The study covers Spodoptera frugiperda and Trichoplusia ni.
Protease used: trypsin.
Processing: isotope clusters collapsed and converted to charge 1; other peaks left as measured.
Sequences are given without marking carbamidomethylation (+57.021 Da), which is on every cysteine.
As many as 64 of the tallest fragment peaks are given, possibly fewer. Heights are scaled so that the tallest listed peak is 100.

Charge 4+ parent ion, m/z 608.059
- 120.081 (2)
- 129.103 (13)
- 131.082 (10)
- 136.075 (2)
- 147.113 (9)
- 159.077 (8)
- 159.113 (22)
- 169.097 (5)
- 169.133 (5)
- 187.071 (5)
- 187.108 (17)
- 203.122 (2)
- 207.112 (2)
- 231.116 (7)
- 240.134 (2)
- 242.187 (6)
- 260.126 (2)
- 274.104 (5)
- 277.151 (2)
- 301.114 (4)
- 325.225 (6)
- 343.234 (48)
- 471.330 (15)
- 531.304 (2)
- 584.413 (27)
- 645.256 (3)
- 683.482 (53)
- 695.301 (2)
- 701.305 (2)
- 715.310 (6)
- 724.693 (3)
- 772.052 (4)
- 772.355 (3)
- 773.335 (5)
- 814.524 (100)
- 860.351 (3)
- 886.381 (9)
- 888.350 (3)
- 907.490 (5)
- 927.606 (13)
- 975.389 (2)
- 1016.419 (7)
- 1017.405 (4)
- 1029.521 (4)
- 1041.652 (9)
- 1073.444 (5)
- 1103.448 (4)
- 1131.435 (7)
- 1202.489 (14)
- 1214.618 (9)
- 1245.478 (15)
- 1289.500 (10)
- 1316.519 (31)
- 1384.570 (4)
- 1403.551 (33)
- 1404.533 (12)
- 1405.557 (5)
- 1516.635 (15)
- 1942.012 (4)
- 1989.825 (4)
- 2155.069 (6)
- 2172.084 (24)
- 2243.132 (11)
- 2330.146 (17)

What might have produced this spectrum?
VSADDEWRN[Deamidated]GAGENIMVIKPVK
ID confidence: good, 85%
Other candidates: none in contention

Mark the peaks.
147.113 = y1 +K, 343.234 = y3 +PV, 471.330 = y4 +K, 584.413 = y5 +I, 683.482 = y6 +V, 814.524 = y7 +M, 927.606 = y8 +I, 1041.652 = y9 +N, 1942.012 = y17, 2172.084 = y19 +DD, 724.693 = y19+++, 2243.132 = y20 +A, 2330.146 = y21 +S, 187.108 = b2 +VS, 1202.489 = b11, 129.103 = y1-H2O, 325.225 = y3-H2O, 2155.069 = y19-NH3, 169.097 = b2-H2O, 240.134 = b3-H2O, 159.113 = a2, 131.082 = internal-SA-CO, 159.077 = internal-SA, 187.071 = internal-AD, 203.122 = internal-MV-CO, 231.116 = internal-MV, 242.187 = internal-IK, 274.104 = internal-SAD, 301.114 = internal-GEN

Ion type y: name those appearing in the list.
y1, y3, y4, y5, y6, y7, y8, y9, y17, y19, y20 and y21.